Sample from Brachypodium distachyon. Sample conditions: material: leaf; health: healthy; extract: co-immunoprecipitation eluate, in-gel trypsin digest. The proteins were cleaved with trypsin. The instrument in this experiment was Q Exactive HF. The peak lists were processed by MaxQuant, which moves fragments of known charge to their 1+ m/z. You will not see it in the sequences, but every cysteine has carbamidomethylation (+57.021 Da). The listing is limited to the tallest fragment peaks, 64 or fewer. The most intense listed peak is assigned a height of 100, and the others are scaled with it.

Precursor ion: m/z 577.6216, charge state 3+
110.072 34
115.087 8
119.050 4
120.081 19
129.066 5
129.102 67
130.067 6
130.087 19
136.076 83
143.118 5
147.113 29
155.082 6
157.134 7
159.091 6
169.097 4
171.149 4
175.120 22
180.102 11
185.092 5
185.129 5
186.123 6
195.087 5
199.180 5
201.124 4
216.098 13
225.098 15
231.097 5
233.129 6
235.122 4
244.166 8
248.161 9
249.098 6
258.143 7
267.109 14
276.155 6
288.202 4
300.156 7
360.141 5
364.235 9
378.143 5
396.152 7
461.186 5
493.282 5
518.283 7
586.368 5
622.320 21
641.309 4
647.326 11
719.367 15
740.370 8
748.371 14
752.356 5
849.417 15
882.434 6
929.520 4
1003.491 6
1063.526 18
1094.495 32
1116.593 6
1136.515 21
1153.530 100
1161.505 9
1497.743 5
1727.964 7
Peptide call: LLHEEPYTTEEIEK, probability 0.99
Elemental formula: C77H119N17O28; Mass error: +1.1 ppm; Backbone bonds with an ion: 10 of 13; From protein: Galactokinase (LOC100824538, I1GL87); Position in protein: 324-337; Measured neutral mass: 1729.843 Da; Residues the ladder does not order: L1-H3, E11-I12
Ion assignments:
147.11: y1
276.16: y2
518.28: y4
647.33: y5
748.37: y6
849.42: y7
364.24: b3
493.28: b4
622.32: b5
719.37: b6
882.43: b7
129.10: y1-18
130.09: y1-17
258.14: y2-18
130.07: y2-17^2
199.18: a2
360.14: int(TEE)
378.14: int(HEE-18)
396.15: int(HEE)
461.19: int(TTEE)
110.07: immonium H
136.08: immonium Y